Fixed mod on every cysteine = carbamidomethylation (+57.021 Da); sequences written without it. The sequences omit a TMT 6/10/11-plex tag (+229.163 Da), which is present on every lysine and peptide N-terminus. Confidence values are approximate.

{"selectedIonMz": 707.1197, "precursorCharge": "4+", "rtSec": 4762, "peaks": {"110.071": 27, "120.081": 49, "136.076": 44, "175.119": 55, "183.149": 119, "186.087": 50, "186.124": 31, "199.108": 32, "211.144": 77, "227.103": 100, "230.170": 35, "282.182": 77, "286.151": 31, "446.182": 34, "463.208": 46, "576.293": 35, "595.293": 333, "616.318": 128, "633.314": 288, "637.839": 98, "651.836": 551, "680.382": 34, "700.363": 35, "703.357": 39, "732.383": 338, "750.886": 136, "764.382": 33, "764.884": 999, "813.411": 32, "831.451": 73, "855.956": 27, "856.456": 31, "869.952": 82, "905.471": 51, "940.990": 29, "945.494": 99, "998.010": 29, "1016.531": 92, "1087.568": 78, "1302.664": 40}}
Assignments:
imm. F	120.081
y(1)	175.119
int(PL-CO)	183.149
int(AN)	186.087
int(PE-CO)	199.108
int(PL)	211.144
int(PE)	227.103
cleaved tag	230.170
int(PLA)	282.182
y(2)-NH3	286.151
y(3)-NH3	446.182
y(3)	463.208
y(4)	576.293
b(10)++	616.318
y(5)	633.314
b(11)++	651.836
b(12)++	700.363
b(4)	703.357
y(6)	732.383
b(13)++	764.884
b(14)++	813.411
y(7)	831.451
b(15)++	869.952
b(16)++	905.471
b(17)++	940.990
y(8)	945.494
b(18)++	998.010
y(9)	1016.531
y(10)	1087.568
b(11)	1302.664
Likeliest peptide: SDRDPLFGGGAPEPLAANVVGLCQR [99%]
PTMs: only the fixed ones; Monoisotopic mass: 2824.4493 Da; Mass error: +0.1 ppm; Intensity explained: 82%; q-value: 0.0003; From protein: Phosphoglucomutase (Synpcc7942_1268, Q31NS1); Neutral mass: 2824.450 Da; Order not shown by the fragments: S1-D4, P5-G10, C23-Q24

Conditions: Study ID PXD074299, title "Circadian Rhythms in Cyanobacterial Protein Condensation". Organism of origin: Synechococcus elongatus PCC 7942 = FACHB-805. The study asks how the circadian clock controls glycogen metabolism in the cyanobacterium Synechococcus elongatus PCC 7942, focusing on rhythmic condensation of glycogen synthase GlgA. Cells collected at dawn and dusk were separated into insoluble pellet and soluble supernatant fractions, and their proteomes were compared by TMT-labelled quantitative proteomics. Conditions of this sample: strain: PCC 7942; time: dawn; extract: insoluble pellet fraction. Proteins were subjected to digestion with trypsin. The fragmentation method was HCD, and the measurements were made on Orbitrap Fusion Lumos.